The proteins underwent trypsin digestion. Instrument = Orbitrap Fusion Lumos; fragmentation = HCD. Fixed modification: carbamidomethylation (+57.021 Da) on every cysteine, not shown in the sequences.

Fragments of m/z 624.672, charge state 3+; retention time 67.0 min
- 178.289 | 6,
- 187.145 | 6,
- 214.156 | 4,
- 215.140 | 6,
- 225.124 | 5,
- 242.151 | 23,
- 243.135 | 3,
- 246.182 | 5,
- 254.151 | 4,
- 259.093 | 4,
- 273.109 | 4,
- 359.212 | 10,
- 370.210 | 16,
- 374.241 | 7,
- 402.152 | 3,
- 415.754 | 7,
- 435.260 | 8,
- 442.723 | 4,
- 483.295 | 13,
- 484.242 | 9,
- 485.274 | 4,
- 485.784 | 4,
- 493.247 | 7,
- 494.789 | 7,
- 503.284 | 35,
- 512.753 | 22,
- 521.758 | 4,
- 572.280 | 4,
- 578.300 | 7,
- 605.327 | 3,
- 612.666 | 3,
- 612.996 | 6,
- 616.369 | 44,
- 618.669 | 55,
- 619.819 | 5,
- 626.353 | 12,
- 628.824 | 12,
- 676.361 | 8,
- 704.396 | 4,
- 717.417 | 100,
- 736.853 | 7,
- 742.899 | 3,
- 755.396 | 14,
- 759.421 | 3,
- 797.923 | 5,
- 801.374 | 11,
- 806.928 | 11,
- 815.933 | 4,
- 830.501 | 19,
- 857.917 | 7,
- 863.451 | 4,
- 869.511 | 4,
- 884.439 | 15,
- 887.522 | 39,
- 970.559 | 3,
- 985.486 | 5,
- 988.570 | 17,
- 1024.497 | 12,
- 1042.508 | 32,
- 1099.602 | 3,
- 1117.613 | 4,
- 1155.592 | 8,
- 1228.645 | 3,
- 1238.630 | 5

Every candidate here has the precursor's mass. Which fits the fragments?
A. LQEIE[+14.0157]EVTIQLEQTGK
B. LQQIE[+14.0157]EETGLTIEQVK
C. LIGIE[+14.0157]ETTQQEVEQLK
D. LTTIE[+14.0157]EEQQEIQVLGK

(B)
Matches among the b and y ions: 2 for A, 22 for B, 1 for C and 1 for D.

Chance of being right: 90%
What each peak is: 187.145 [int. LT-CO]; 214.156 [a2]; 215.140 [int. LT]; 225.124 [b2-NH3]; 242.151 [b2]; 243.135 [int. IE]; 246.182 [y2]; 259.093 [int. EE]; 273.109 [int. E[+14.0157]E]; 359.212 [y6²⁺]; 370.210 [b3]; 374.241 [y3]; 402.152 [int. E[+14.0157]EE]; 415.754 [y7²⁺]; 435.260 [y8-H2O²⁺]; 483.295 [b4]; 485.274 [y4-H2O]; 485.784 [y9-H2O²⁺]; 494.789 [y9²⁺]; 503.284 [y4]; 616.369 [y5]; 618.669 [precursor-H2O³⁺]; 626.353 [b5]; 717.417 [y6]; 742.899 [y13-H2O²⁺]; 755.396 [b6]; 806.928 [y14-H2O²⁺]; 815.933 [y14²⁺]; 830.501 [y7]; 869.511 [y8-H2O]; 884.439 [b7]; 887.522 [y8]; 970.559 [y9-H2O]; 985.486 [b8]; 988.570 [y9]; 1024.497 [b9-H2O]; 1042.508 [b9]; 1099.602 [y10-H2O]; 1117.613 [y10]; 1155.592 [b10]; 1228.645 [y11-H2O]; 1238.630 [b11-H2O]